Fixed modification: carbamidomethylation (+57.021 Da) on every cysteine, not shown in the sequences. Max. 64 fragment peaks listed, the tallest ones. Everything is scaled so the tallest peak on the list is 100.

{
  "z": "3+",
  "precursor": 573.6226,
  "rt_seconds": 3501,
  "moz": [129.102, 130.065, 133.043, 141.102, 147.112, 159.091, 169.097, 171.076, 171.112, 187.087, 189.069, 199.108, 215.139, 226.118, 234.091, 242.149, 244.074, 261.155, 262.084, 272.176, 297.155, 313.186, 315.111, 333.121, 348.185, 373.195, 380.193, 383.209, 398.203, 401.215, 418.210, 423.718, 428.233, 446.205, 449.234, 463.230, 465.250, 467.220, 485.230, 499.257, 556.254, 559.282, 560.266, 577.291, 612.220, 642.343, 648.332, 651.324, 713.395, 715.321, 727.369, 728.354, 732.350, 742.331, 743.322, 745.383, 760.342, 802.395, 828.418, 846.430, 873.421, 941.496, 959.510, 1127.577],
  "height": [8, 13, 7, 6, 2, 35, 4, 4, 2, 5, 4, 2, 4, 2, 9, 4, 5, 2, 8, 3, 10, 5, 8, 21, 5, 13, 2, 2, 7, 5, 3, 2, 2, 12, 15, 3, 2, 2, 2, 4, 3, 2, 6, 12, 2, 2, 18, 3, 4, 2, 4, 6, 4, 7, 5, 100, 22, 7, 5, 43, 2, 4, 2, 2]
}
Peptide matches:
1. CTALQWLTPAQTSNK, 99%
PTMs: only the fixed ones; Bonds covered: 12 of 14; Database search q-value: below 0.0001; Source protein: Leukotriene A(4) hydrolase (SMACR_06601, A0A8S9A0U2); Species: Sordaria macrospora; Neutral mass: 1717.846 Da; Order not fixed by the main ion series: C1-T2, Q5-W6
Fragment ions:
  147.112 y1
  261.155 y2
  348.185 y3
  449.234 y4
  577.291 y5
  648.332 y6
  745.383 y7
  373.195 y7++
  846.430 y8
  423.718 y8++
  959.510 y9
  262.084 b2
  333.121 b3
  446.205 b4
  760.342 b6
  873.421 b7
  129.102 y1-H2O
  559.282 y5-H2O
  560.266 y5-NH3
  727.369 y7-H2O
  728.354 y7-NH3
  828.418 y8-H2O
  941.496 y9-H2O
  1127.577 y10-H2O
  244.074 b2-H2O
  315.111 b3-H2O
  556.254 b5-H2O
  742.331 b6-H2O
  743.322 b6-NH3
  133.043 a1
  234.091 a2
  418.210 a4
  732.350 a6
  141.102 PA-CO internal
  169.097 PA internal
  171.112 TP-CO internal
  199.108 TP internal
  215.139 LT internal
  242.149 LQ internal
  297.155 PAQ internal
  313.186 ALQ internal
  383.209 WLT-H2O internal
  398.203 TPAQ internal
  401.215 WLT internal
  485.230 PAQTS internal
  159.091 immonium W

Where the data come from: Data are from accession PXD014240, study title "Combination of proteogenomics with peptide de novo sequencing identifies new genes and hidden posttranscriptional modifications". The biological source of the sample is Sordaria macrospora. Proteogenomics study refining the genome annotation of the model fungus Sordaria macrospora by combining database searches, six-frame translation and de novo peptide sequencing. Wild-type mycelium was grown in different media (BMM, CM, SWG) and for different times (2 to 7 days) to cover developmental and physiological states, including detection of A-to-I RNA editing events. Recorded for this sample: strain: R19027 (wild type); genotype: wild type; genome: PRJNA391581; material: mycelium; time: 7 days; medium: BMM liquid medium; method: trypsin digestion, pH 8. Proteolysis: trypsin.